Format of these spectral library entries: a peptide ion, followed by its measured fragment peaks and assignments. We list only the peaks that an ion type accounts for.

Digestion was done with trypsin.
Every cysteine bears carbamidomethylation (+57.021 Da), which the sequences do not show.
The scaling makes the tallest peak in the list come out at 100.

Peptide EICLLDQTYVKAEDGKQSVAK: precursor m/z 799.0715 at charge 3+
215.134;4 a2
385.150;16 b3-H2O
387.214;5 y4-NH3
403.160;23 b3
498.234;8 b4-H2O
516.241;17 b4
630.345;6 y12^2+
717.413;5 y7
756.053;6 y20^3+
1160.620;8 y11
1422.746;10 y13
1523.782;8 y14
1651.868;14 y15
1748.859;8 y16-H2O
1766.882;42 y16
1879.961;51 y17
1993.043;23 y18
2136.056;11 y19-NH3
2153.083;86 y19
2395.204;100 parent
Posterior probability: 99%

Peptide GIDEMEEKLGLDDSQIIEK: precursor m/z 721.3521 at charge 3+
245.074;3 int(DE)
276.152;3 y2
286.135;6 b3
376.112;4 int(DEM)
389.233;15 y3
397.170;2 b4-H2O
401.163;2 int(GLDD)
415.178;8 b4
474.242;4 y8^2+
530.782;4 y9^2+
546.216;7 b5
551.754;6 b10^2+
679.875;4 y12^2+
680.375;6 y12^2+ M+1
717.412;4 y6
766.840;2 b14^2+
832.429;6 y7
887.402;4 b16^2+
904.399;3 a8
932.403;7 b8
947.463;15 y8
1117.578;10 y10
1487.789;19 y13
1616.825;53 y14
1747.877;45 y15
1876.917;27 y16
1973.925;12 y17-H2O
1991.938;100 y17
2162.046;39 parent
Posterior probability: 99%

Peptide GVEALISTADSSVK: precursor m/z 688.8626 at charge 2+
286.137;18 b3
314.167;9 int(EAL)
357.170;26 b4
420.252;3 y4
427.249;5 int(EALI)
442.260;8 a5
452.249;3 b5-H2O
454.233;4 y9^2+
470.256;30 b5
518.240;3 y5-NH3
535.265;3 y5
555.345;6 a6
583.340;10 b6
606.304;20 y6
670.386;3 b7
679.855;6 parent-H2O^2+
707.354;22 y7
776.382;6 y8-H2O
794.385;100 y8
907.470;73 y9
1020.558;11 y10
1091.598;29 y11
Posterior probability: 99%

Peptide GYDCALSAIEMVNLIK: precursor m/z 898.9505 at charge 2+
336.122;13 b3
345.156;19 int(CAL)
347.100;15 int(DCA)
487.320;60 y4
567.182;91 b5
586.390;22 y5
652.270;39 a6
680.265;100 b6
717.430;56 y6
749.291;13 b7-H2O
767.297;79 b7
838.335;82 b8
846.479;71 y7
959.558;67 y8
1030.596;41 y9
1117.625;59 y10
1230.709;15 y11
Posterior probability: 99%

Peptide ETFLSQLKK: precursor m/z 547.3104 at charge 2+
275.206;7 y2
360.153;5 b3-H2O
378.156;3 b3
388.285;3 y3
457.271;4 int(SQLK)
473.237;4 b4-H2O
473.783;3 y8-H2O^2+
499.319;4 y4-NH3
516.348;11 y4
560.272;5 b5-H2O
578.282;3 b5
585.363;3 y5-H2O
586.351;10 y5-NH3
603.376;100 y5
716.459;48 y6
845.520;5 y7-H2O
863.523;61 y7
964.575;34 y8
1093.613;93 parent
Posterior probability: 99%